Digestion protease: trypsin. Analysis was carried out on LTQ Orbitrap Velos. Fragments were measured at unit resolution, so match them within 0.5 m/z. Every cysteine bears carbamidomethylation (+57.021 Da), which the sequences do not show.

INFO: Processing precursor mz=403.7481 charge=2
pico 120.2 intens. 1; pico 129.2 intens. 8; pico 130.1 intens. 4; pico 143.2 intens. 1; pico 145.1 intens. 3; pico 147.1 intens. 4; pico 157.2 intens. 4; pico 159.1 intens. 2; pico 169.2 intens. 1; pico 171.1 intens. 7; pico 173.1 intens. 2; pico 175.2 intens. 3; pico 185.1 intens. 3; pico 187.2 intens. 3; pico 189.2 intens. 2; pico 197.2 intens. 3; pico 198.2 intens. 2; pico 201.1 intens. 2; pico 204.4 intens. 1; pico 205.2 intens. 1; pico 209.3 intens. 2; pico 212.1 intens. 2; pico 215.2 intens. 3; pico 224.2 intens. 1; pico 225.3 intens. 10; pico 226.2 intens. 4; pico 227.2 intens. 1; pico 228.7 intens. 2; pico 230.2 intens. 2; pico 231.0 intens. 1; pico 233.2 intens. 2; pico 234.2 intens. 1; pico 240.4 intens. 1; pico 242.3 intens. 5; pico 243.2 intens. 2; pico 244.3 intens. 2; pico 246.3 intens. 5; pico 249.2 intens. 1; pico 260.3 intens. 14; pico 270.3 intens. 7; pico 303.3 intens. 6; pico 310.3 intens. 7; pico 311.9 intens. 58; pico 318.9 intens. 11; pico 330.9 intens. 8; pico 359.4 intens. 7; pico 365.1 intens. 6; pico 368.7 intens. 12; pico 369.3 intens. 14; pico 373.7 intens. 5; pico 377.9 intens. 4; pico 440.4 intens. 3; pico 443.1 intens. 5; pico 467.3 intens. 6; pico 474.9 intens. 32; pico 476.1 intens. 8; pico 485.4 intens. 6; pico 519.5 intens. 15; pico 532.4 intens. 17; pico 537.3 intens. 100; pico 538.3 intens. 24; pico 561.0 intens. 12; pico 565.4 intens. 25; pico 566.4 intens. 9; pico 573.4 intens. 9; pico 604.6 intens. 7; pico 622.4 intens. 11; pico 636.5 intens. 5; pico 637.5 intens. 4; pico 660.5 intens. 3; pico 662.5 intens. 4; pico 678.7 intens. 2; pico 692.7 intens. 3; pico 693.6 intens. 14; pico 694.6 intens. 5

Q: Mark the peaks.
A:
129.2	y1-H2O
147.1	y1
171.1	b2
242.3	a3
246.3	y2
270.3	b3
303.3	y3
318.9	y6²⁺
440.4	y4
537.3	y5
538.3	y5 iso1
636.5	y6
660.5	b7
693.6	y7
694.6	y7 iso1

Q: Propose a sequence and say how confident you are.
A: LGVPHGVK 0.99